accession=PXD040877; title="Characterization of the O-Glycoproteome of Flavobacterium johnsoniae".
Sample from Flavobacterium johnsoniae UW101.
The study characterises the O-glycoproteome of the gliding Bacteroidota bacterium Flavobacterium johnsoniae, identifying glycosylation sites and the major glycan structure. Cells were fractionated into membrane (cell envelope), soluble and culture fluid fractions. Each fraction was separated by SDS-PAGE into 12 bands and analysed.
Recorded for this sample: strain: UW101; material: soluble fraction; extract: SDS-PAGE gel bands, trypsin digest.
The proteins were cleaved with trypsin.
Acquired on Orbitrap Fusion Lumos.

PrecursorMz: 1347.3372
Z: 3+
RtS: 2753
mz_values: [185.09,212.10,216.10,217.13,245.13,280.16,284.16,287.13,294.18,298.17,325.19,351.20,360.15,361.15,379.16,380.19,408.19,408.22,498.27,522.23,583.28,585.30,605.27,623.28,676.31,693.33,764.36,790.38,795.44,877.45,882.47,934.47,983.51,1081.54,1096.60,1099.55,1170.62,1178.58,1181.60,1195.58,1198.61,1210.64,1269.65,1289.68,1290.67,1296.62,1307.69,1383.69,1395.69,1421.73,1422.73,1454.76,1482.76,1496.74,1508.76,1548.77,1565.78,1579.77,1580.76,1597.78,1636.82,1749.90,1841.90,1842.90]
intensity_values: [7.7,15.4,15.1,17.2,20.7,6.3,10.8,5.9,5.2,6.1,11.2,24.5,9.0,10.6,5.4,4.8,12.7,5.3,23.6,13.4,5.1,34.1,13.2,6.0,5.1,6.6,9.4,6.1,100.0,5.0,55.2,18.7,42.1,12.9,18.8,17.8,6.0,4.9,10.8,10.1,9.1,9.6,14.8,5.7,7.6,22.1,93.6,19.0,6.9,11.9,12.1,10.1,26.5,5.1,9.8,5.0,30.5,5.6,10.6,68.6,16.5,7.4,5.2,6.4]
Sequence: TTVTNFGLAH(+57.02)VANVDPFYNTALAGSNPNLTSPLSFGFK [0.65] or anything else [0.35]
Peak identities: y2 +FK at 294.18, y3 +G at 351.20, y4 +F at 498.27, y5 +S at 585.30, y7 +PL at 795.44, y8 +S at 882.47, y9 +T at 983.51, y10 +L at 1096.60, y11 +N at 1210.64, y12 +P at 1307.69, y13 +N at 1421.73, y14 +S at 1508.76, y15 +G at 1565.78, y16 +A at 1636.82, y17 +L at 1749.90, b10 at 1099.55, b11 +V at 1198.61, b12 +A at 1269.65, b13 +N at 1383.69, b14 +V at 1482.76, b15 +D at 1597.78, b17 +PF at 1841.90, b30++ at 1579.77, y12-H2O at 1289.68, y12-NH3 at 1290.67, y15-NH3 at 1548.77, b2-H2O at 185.09, b3-H2O at 284.16, b10-H2O at 1081.54, b11-NH3 at 1181.60, b15-NH3 at 1580.76, a11 at 1170.62, a14 at 1454.76, int. NP at 212.10, int. TN at 216.10, int. PF-CO at 217.13, int. PF at 245.13, int. SPL-H2O at 280.16, int. NTA at 287.13, int. SPL at 298.17, int. PNL at 325.19, int. DPF at 360.15, int. YNT-H2O at 361.15, int. YNT at 379.16, int. PFY at 408.19, int. PFYN at 522.23, int. PFYNT at 623.28, y13 iso1 at 1422.73, b17 iso1 at 1842.90